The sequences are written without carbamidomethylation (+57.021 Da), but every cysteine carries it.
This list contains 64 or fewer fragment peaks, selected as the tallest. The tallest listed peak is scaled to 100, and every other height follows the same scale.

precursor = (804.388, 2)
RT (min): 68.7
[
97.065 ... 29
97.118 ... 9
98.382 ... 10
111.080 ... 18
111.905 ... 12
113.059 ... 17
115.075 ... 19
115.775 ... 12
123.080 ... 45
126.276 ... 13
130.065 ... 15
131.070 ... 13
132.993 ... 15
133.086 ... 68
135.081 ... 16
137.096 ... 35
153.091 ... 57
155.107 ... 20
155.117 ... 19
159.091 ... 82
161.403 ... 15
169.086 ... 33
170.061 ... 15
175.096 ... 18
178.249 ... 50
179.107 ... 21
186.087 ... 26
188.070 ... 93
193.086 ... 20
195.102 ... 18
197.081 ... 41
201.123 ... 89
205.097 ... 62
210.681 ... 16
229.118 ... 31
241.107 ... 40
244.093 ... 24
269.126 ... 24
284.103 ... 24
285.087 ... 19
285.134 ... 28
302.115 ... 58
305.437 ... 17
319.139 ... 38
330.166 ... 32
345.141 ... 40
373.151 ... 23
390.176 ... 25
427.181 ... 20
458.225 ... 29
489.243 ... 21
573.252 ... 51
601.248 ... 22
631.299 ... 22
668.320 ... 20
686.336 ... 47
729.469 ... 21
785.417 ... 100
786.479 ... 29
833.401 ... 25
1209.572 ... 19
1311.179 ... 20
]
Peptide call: DLTDQIFNATVANW - confident, 99%
Theoretical neutral mass: 1606.7627 Da | Backbone bonds with an ion: 9 of 13 | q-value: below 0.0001 | Neutral mass: 1606.761 Da
Peak labels: a2 at 201.12, immonium W at 159.09, y1 at 205.10, y2-NH3 at 302.12, b5 at 573.25, b6 at 686.34, internal TDQ at 345.14, y2 at 319.14, b3 at 330.17, b2 at 229.12, internal LTDQ at 458.23, b7 at 833.40, y3 at 390.18, y3-NH3 at 373.15, y4 at 489.24, b4-H2O at 427.18, b6-H2O at 668.32

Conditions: The sample comes from Prevotella intermedia ATCC 25611 = DSM 20706. Sample details: strain: ATCC 25611. Enzyme: trypsin. Instrument = Orbitrap Fusion Lumos.